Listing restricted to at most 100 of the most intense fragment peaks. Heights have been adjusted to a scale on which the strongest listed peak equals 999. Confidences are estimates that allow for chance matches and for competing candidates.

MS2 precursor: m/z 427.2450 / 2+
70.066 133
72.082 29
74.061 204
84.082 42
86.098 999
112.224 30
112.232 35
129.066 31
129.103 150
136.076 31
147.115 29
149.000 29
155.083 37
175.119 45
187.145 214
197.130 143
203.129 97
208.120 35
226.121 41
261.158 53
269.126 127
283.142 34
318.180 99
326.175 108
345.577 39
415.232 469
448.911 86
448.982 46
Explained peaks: {"imm(L/I)": 86.098, "y4": 415.232, "imm(T)": 74.061, "y1-18": 129.103, "a2": 197.130, "imm(P)": 70.066, "int PGN": 269.126, "b3": 326.175, "y3": 318.180, "y2": 261.158, "imm(K-17)": 84.082, "int PG": 155.083, "y4^2": 208.120, "y1": 147.115}
ID: [-17.0265]-QITLPGNK
Confidence: confident
Formula: C38H64N10O12
Calculated mass: 852.4705 Da
Precursor mass error: +5.8 ppm
Explained intensity: 77%
Bonds covered: 5 of 7
Protein match: Transcription initiation factor TFIID subunit 4B (TAF4B, Q92750)
Protein's organism: Homo sapiens

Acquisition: Taxonomy: Homo sapiens. The peptides come from proteins digested with trypsin. The instrument was Q Exactive, and the fragmentation method was HCD.